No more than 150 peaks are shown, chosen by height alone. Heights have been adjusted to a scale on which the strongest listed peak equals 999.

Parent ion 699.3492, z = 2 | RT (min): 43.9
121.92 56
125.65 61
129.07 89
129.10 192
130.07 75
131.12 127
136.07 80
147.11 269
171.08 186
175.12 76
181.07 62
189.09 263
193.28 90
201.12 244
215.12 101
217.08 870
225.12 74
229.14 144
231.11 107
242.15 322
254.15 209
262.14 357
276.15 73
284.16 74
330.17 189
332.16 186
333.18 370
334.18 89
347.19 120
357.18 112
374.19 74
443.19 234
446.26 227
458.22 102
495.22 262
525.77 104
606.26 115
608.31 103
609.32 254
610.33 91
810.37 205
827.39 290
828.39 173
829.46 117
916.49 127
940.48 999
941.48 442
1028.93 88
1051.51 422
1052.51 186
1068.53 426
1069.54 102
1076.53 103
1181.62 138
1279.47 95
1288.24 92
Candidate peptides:
  TDLQLW(diox)YLADK: probable
PTMs: dioxidation on W6
Calculated mass: 1396.6874 Da
Precursor error: -2.6 ppm
Share of listed intensity explained: 72%
Cleavages seen: 9 of 10
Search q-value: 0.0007
Protein: Thioredoxin family protein (Fjoh_0571, A5FMG8)
Location: 175-185
Species: Flavobacterium johnsoniae
Observed mass: 1396.684 Da
Stretches of unproven order: T1-D2
Peak assignments: {"129.10": "y1-H2O", "136.07": "imm Y", "147.11": "y1", "189.09": "a2", "217.08": "b2", "242.15": "int LQ", "262.14": "y2", "330.17": "b3", "332.16": "int LW(diox)", "333.18": "y3", "334.18": "y3 13C", "357.18": "int DLQ", "446.26": "y4", "458.22": "b4", "495.22": "int LW(diox)Y", "525.77": "y8-H2O^2", "608.31": "int LW(diox)YL", "609.32": "y5", "610.33": "y5 13C", "810.37": "y6-NH3", "827.39": "y6", "828.39": "y6 13C", "940.48": "y7", "941.48": "y7 13C", "1051.51": "y8-NH3", "1052.51": "y8-NH3 13C", "1068.53": "y8", "1069.54": "y8 13C", "1181.62": "y9"}

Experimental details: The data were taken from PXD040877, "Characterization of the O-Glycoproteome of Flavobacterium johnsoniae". Sample species: Flavobacterium johnsoniae UW101. Sample conditions: strain: UW101; extract: SDS-PAGE gel bands, trypsin digest. Enzymatic digestion was performed using trypsin. Data were collected on Orbitrap Fusion Lumos.